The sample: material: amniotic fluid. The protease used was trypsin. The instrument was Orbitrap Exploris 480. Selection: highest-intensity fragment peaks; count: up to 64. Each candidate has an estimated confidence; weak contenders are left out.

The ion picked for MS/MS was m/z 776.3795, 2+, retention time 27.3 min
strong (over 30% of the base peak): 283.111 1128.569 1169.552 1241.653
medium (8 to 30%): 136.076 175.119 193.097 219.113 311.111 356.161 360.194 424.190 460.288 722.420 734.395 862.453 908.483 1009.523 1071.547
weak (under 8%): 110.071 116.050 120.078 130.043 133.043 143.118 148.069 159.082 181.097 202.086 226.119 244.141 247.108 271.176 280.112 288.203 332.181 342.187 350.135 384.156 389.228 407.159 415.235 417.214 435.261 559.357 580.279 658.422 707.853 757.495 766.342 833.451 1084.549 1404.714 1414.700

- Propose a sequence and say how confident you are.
  M(ox)YLGYE(cam)YVTAIR (fairly confident)

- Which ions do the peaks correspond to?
  136.076 is imm. Y, 175.119 is y1, 247.108 is b2-CH4SO, 271.176 is y2-NH3, 283.111 is a2, 288.203 is y2, 350.135 is YE(cam) internal, 360.194 is b3-CH4SO, 407.159 is GYE(cam) internal, 417.214 is b4-CH4SO, 424.190 is b3, 460.288 is y4, 559.357 is y5, 580.279 is b5-CH4SO, 722.420 is y6, 766.342 is b6-CH4SO, 908.483 is y7, 1071.547 is y8, 1128.569 is y9, 1241.653 is y10, 1404.714 is y11

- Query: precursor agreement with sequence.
  Against the calculated m/z of 776.3792, the error is +0.3 ppm.

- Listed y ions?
  y1, y2, y4, y5, y6, y7, y8, y9, y10 and y11.